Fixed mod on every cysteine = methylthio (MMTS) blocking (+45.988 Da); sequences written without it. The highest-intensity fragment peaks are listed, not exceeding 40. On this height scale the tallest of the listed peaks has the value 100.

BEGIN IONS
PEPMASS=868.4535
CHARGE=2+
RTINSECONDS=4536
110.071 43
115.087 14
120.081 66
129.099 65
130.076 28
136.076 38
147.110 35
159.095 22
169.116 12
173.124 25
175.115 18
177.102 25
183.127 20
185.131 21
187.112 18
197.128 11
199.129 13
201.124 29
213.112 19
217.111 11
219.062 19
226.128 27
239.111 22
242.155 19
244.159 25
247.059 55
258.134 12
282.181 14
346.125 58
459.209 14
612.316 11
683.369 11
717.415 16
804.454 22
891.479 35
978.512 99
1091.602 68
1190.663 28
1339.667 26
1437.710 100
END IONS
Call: LSVPCVLSSSGLSDVVK
Confidence: 0.99
Modified residues: only the fixed ones
Chemical formula: C74H130N18O25S2
Calculated mass: 1734.8896 Da
Error: +1.6 ppm
Stretches of unproven order: L1-S2, V3-P4, G11-K17
What each peak is: 201.12 is b2 | 282.18 is b3-H2O | 346.13 is internal-VPC | 459.21 is internal-PCVL | 717.42 is y7 | 804.45 is y8 | 891.48 is y9 | 978.51 is y10 | 1091.60 is y11 | 1190.66 is y12 | 1339.67 is y13

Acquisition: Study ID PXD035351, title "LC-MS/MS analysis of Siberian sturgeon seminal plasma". The sample material stems from Acipenser baerii. Experimental condition: material: seminal plasma; treatment: LH-RH injection. Enzyme: trypsin. Measurements were performed with Orbitrap Exploris 480 as the instrument.